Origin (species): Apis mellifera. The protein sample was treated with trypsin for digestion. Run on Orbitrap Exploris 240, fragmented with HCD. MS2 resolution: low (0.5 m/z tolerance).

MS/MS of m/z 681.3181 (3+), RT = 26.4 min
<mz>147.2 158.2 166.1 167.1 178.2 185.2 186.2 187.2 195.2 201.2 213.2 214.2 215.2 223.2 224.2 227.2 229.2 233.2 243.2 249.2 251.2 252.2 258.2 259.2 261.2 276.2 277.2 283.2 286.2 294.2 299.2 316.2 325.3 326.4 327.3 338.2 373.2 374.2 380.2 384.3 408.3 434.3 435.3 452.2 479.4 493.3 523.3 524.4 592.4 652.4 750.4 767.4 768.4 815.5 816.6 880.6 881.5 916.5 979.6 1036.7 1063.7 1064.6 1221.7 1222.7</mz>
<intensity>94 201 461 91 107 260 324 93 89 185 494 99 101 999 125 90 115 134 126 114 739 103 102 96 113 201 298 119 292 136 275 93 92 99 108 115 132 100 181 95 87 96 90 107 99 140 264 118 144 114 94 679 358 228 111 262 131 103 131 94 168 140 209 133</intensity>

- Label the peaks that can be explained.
  y(1) 166.1, y(2) 294.2, y(3) 408.3, y(8) 1063.7, b(2) 251.2, b(3) 338.2, b(4) 452.2, b(5) 523.3, b(6) 652.4, b(7) 767.4, b(7)^2 384.3, b(8) 880.6, b(9) 979.6, b(11) 1221.7, y(2)-H2O 276.2, y(2)-NH3 277.2, b(2)-H2O 233.2, b(4)-H2O 434.3, b(7)-NH3 750.4, a(2) 223.2, b(5) iso1 524.4, b(7) iso1 768.4, b(8) iso1 881.5, y(8) iso1 1064.6, b(11) iso1 1222.7

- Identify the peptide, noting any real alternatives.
  #1 HISNAEDIVNQHIYNQM[+15.9949]: 99%

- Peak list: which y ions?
  y1, y2, y3 and y8.

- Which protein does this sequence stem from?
  Bee antiviral protein-1 (bap-1, A0A222LPT2), residues 126 to 142; number of other genes with the same peptide: 1.

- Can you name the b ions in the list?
  b2, b3, b4, b5, b6, b7, b8, b9 and b11.

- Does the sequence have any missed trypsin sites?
  None.